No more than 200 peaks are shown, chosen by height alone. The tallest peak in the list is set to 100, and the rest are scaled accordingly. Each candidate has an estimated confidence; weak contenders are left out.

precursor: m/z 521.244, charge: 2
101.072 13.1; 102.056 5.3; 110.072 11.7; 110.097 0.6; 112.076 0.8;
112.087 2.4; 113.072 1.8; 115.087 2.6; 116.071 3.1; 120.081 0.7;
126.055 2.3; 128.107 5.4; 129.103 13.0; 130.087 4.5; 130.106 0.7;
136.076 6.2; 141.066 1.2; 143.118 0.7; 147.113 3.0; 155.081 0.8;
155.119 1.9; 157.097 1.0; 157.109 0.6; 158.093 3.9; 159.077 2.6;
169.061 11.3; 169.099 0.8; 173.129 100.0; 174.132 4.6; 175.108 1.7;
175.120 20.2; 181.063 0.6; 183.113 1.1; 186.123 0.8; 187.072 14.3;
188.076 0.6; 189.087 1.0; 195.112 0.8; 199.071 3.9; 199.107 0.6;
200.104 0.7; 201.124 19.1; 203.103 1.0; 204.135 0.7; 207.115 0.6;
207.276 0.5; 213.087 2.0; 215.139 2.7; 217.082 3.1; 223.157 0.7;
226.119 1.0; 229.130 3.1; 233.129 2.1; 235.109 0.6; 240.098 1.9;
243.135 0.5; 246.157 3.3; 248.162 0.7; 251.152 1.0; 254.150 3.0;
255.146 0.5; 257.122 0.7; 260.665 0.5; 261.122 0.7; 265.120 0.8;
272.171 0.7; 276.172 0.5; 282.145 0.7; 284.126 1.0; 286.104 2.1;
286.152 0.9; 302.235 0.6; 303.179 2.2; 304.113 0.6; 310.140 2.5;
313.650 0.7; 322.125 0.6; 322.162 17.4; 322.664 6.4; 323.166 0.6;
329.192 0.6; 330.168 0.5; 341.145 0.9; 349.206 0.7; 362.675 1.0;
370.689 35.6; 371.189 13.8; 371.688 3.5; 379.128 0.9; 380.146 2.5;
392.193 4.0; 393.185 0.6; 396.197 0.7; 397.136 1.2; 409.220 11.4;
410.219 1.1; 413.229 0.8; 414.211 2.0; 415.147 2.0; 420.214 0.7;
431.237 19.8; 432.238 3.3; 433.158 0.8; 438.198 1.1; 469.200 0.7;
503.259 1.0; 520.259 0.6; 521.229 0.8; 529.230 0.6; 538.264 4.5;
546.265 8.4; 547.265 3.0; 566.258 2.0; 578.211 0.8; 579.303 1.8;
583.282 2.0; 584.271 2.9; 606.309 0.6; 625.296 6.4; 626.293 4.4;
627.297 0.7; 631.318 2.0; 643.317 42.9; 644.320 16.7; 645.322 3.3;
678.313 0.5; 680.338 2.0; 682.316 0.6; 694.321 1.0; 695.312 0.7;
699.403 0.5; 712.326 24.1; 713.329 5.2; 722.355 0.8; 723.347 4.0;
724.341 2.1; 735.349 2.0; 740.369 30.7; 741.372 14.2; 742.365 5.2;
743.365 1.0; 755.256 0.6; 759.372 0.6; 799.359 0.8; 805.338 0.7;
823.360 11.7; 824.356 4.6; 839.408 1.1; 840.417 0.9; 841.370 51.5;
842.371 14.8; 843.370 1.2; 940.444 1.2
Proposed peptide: TVESSEYAR
Posterior probability: 99%
Competing matches: none
Mods: none
Theoretical neutral mass: 1040.4775 Da
Matched intensity: 44%
Bonds covered: 8 of 8
Organism: Neurospora crassa
Neutral mass: 1040.473 Da
Order not shown by the fragments: none
Fragment assignments:
m/z 175.120: y1
m/z 246.157: y2
m/z 409.220: y3
m/z 538.264: y4
m/z 625.296: y5
m/z 712.326: y6
m/z 841.370: y7
m/z 940.444: y8
m/z 201.124: b2
m/z 330.168: b3
m/z 157.109: y1-H2O
m/z 158.093: y1-NH3
m/z 229.130: y2-NH3
m/z 392.193: y3-NH3
m/z 261.122: y4-NH3++
m/z 694.321: y6-H2O
m/z 823.360: y7-H2O
m/z 183.113: b2-H2O
m/z 173.129: a2
m/z 189.087: ES-CO internal
m/z 199.071: ES-H2O internal
m/z 207.115: YA-CO internal
m/z 217.082: ES internal
m/z 235.109: YA internal
m/z 286.104: ESS-H2O internal
m/z 304.113: ESS internal
m/z 380.146: SEY internal
m/z 433.158: ESSE internal
m/z 102.056: immonium E
m/z 112.087: immonium R-NH3
m/z 136.076: immonium Y
m/z 174.132: a2 isotope
m/z 713.329: y6 isotope
m/z 824.356: y7-H2O isotope
m/z 842.371: y7 isotope
m/z 843.370: y7 2nd isotope

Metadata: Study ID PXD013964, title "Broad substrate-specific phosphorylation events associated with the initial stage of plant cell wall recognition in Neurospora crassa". Species of origin: Neurospora crassa. Conditions of this sample: strain: FGSC 2489; genotype: wild type; medium: Vogel's salts, pre-grown on 2% sucrose; treatment: D-galacturonic acid + L-rhamnose; dose: 1 mM each; time: 2 minute. The protease used was trypsin. The spectra were recorded on Q Exactive.